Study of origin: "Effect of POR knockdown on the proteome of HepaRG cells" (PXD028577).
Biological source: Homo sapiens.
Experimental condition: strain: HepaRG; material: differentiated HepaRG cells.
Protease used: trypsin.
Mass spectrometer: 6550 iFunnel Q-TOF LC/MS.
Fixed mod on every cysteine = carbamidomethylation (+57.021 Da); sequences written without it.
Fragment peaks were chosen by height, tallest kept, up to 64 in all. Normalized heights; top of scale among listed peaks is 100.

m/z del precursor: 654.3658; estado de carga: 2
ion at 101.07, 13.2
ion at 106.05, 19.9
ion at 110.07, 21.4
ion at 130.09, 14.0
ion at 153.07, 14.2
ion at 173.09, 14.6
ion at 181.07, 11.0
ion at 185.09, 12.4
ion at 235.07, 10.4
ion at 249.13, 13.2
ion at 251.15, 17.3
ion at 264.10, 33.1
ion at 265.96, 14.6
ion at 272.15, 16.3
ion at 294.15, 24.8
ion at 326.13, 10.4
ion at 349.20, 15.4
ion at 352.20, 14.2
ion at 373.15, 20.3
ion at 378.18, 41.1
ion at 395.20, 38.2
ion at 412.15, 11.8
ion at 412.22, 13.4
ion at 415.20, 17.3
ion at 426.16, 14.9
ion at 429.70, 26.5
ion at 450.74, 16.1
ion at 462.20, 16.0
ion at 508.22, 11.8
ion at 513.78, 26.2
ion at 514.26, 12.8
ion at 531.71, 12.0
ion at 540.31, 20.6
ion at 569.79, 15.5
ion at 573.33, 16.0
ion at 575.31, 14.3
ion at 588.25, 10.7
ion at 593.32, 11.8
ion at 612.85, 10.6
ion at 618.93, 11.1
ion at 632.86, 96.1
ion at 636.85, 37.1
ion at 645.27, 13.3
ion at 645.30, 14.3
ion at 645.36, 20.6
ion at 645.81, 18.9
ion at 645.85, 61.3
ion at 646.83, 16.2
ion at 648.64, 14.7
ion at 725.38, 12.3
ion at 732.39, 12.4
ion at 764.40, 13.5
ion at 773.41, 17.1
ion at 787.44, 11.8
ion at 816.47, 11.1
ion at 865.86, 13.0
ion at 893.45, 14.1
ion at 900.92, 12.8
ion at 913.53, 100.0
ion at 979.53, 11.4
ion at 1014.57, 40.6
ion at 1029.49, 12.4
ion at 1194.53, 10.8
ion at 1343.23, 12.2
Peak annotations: 816.47: y8, 913.53: y9 +P, 1014.57: y10 +T, 181.07: b1 +(+43.01)-H, 294.15: b2 +L, 395.20: b3 +T, 130.09: y1-NH3, 787.44: b7-H2O, 153.07: a1, 645.36: prec-H2O^2, 645.85: prec-NH3^2, 110.07: immonium H
Proposed peptides:
1) (+43.01)-HLTPVTLELGGK (25%)
Precursor neutral mass: 1306.717 Da